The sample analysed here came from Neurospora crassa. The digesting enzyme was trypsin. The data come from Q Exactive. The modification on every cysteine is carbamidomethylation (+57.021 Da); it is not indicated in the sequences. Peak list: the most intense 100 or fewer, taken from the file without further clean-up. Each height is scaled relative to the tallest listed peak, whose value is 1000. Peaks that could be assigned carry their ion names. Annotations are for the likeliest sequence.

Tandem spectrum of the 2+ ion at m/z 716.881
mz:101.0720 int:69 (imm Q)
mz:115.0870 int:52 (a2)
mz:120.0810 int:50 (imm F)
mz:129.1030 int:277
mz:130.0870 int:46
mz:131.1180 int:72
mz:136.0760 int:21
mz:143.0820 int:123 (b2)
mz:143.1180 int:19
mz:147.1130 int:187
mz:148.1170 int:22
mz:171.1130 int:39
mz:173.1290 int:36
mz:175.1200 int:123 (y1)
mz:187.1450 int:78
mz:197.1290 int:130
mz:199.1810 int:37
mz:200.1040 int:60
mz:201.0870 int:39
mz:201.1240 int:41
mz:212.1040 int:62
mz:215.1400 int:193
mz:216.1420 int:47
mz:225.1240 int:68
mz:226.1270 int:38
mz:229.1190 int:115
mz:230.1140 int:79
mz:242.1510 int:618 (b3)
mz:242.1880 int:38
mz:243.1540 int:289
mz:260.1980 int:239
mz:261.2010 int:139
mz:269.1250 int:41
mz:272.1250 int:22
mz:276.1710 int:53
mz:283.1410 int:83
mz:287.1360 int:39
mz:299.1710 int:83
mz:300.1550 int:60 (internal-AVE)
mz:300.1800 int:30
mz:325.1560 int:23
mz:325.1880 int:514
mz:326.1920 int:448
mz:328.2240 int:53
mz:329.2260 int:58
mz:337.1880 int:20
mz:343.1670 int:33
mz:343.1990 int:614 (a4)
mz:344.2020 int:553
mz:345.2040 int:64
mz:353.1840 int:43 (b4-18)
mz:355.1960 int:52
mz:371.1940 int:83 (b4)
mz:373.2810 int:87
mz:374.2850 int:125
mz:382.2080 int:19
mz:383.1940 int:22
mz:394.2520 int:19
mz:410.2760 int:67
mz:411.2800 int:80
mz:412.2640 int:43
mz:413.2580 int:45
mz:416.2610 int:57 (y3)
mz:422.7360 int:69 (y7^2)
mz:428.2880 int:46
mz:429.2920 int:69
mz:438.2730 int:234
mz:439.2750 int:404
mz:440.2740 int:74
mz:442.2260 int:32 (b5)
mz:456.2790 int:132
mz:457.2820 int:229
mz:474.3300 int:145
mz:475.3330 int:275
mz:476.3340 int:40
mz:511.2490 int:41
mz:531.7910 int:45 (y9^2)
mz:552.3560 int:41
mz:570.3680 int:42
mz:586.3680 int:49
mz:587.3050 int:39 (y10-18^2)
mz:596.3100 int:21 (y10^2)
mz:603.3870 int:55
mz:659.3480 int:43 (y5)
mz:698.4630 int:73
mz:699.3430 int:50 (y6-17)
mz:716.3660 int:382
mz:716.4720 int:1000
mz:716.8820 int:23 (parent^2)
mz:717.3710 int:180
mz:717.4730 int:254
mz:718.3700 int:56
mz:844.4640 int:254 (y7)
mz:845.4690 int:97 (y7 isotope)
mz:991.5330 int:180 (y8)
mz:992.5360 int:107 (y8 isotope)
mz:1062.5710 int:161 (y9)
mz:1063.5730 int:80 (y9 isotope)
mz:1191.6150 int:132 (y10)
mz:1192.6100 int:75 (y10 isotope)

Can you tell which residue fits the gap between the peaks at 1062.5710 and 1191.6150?
The spacing comes out at 129.0440. That corresponds to glutamate (E), residue mass 129.0426.

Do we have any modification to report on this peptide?
No modification to report.

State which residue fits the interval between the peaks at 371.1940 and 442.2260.
The spacing of 71.0320 matches alanine (A), whose residue mass is 71.0371.

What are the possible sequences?
AAVEAFKGNEQLR (confidence 0.99)

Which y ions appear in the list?
y1, y3, y5, y7, y8, y9 and y10.

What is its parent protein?
3-hydroxyanthranilate 3,4-dioxygenase (bna1, Q7SDX3), residues 144 to 156.